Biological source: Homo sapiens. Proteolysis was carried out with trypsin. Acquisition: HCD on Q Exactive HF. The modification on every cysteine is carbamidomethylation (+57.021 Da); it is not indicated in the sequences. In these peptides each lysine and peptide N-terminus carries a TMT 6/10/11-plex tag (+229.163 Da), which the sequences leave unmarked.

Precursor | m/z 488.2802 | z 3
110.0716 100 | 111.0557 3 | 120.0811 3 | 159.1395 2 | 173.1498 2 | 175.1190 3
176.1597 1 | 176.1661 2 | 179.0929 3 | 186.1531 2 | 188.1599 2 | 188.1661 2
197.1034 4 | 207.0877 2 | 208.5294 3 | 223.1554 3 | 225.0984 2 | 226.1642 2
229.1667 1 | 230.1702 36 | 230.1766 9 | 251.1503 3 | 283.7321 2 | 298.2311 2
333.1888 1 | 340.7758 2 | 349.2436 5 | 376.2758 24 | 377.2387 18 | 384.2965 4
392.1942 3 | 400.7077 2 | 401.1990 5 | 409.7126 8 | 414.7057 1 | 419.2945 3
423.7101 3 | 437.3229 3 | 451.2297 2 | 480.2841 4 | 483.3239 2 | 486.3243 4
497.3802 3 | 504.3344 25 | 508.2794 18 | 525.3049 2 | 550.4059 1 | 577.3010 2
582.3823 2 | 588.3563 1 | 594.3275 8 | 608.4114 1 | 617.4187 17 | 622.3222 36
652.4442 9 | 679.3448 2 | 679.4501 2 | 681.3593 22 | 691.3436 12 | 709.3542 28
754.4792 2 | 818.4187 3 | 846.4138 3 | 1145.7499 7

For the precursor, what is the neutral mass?
1461.819 Da, from (m/z − 1.00728) × 3.

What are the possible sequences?
* FMNSHLQK: 99%

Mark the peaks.
110.0716 (imm. H) | 230.1702 (intact tag) | 622.3222 (b3) | 709.3542 (b4) | 504.3344 (y2) | 376.2758 (y1) | 681.3593 (a4) | 377.2387 (b1) | 508.2794 (b2) | 617.4187 (y3) | 691.3436 (b4-H2O) | 594.3275 (a3) | 349.2436 (a1) | 197.1034 (int(SH-CO)) | 486.3243 (y2-H2O) | 480.2841 (a2) | 120.0811 (imm. F) | 818.4187 (a5) | 223.1554 (int(HL-CO)) | 423.7101 (b5^2+) | 251.1503 (int(HL)) | 846.4138 (b5) | 225.0984 (int(SH)) | 754.4792 (y4) | 207.0877 (int(SH-H2O)) | 414.7057 (b5-H2O^2+)

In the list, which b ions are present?
b1, b2, b3, b4 and b5.

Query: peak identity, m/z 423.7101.
The peak at m/z 423.7101 is b5^2+: the first 5 residues (FMNSH), charge 2+.